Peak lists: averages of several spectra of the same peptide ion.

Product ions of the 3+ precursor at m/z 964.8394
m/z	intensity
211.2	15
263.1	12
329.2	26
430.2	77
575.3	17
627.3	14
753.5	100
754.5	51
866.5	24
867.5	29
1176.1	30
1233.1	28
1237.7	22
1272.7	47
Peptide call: SGLAVFAQC[+57.0215]PQLPASQNEQLPLLPASR
Confidence: 90%
PTMs: carbamidomethylation on C9 | Molecular formula: C127H206N36O39S | Calculated mass: 2891.4964 Da | Share of listed intensity explained: 88% | Bond coverage: 9 of 26 | Order taken from the database: S1-A4, A7-Q11, P13-Q16, N17-Q19, P21-L23, P24-R27
Matched peaks: 263.1 y5-H2O++; 329.2 b4; 430.2 y4; 575.3 b6; 753.5 y7; 754.5 y7 isotope; 866.5 y8; 867.5 y16++; 1233.1 y22++; 1237.7 y11; 1272.7 b12

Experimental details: Organism(s): Rattus norvegicus. MS2 fragmentation method: CID. Fragment tolerance: 0.5 m/z.